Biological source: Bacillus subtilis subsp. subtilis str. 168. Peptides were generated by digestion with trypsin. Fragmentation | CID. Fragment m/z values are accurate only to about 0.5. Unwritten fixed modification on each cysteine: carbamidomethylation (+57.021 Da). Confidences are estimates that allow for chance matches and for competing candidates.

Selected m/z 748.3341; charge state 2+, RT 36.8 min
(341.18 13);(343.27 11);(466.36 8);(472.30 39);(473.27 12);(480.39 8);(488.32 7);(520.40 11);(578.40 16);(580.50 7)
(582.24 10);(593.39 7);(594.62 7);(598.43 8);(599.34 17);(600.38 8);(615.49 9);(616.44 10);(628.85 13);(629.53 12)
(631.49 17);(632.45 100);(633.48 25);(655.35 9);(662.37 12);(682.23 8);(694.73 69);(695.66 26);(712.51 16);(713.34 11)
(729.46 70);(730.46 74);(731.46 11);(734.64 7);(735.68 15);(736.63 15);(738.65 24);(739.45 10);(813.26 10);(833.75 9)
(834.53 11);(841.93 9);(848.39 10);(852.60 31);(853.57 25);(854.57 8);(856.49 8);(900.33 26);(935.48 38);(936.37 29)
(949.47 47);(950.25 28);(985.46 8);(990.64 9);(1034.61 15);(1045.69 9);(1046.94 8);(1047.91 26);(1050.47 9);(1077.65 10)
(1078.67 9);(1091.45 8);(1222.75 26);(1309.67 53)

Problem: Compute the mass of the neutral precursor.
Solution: 1494.654 Da. Working: subtract the proton mass 1.00728 from the m/z, then multiply by 2.

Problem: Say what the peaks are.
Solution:
1309.67,b11
1222.75,b10
1034.61,y9
662.37,y6
834.53,b7
848.39,y7
990.64,b8
1091.45,b9
480.39,y8-H2O++
488.32,y5-H2O

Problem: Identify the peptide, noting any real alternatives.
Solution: AFDQGEWRTMSPA 99%

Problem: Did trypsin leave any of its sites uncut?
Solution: 1, after R8.